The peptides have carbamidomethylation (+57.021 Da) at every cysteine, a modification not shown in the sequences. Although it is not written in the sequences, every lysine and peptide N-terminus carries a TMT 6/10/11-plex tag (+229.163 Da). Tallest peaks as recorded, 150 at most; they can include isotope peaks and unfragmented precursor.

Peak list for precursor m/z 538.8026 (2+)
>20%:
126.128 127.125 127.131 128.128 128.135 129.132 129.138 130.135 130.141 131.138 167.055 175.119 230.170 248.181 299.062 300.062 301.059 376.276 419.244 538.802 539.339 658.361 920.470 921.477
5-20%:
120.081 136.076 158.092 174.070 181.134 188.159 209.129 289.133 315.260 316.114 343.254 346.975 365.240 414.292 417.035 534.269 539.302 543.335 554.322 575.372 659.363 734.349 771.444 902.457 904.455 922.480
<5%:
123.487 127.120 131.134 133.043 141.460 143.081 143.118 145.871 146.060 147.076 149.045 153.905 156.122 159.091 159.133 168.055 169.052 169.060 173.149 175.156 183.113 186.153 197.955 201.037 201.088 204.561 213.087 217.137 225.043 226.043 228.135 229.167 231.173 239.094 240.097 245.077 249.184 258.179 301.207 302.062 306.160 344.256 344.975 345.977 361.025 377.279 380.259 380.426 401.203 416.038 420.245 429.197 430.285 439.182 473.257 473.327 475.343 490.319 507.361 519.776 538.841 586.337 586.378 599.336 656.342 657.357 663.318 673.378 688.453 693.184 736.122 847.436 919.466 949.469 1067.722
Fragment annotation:
* 175.119 = y1 +R
* 306.160 = y2 +M
* 419.244 = y3 +I
* 534.269 = y4 +D
* 663.318 = y5 +E
* 734.349 = y6 +A
* 343.254 = b1 +L
* 414.292 = b2 +A
* 543.335 = b3 +E
* 658.361 = b4 +D
* 771.444 = b5 +I
* 158.092 = y1-NH3
* 289.133 = y2-NH3
* 315.260 = a1
* 538.802 = p 2+
* 316.114 = internal-AED
* 429.197 = internal-AEDI
* 230.170 = whole tag
* 126.128 = reporter
* 127.120 = reporter
* 127.125 = reporter
* 127.131 = reporter
* 128.128 = reporter
* 128.135 = reporter
* 129.132 = reporter
* 129.138 = reporter
* 130.135 = reporter
* 130.141 = reporter
* 131.134 = reporter
* 131.138 = reporter
* 231.173 = whole tag isotope
* 344.256 = b1 isotope
* 420.245 = y3 isotope
* 539.302 = p 2+ isotope
* 659.363 = b4 isotope
Ranking: {"LAEDIMR": "99%"}
Mods: only the fixed ones | Chemical formula: C43[13C]4H82N11[15N]O14S | Precursor mass error: +0.7 ppm | Matched intensity: 63% | Cleavages seen: 6 of 6 | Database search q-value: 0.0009 | Protein match: Vimentin (VIM, P08670) | Residues: 178-184 | Precursor neutral mass: 1075.591 Da

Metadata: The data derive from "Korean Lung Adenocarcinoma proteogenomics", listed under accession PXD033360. Species: Homo sapiens. Experimental condition: material: lung tissue; clinical group: never-smoker lung adenocarcinoma without EGFR or ALK alteration; extract: tryptic peptides, high-pH reversed-phase fraction, global proteome; fraction: 10. Proteolysis was carried out with trypsin. Data were collected with HCD fragmentation on Q Exactive.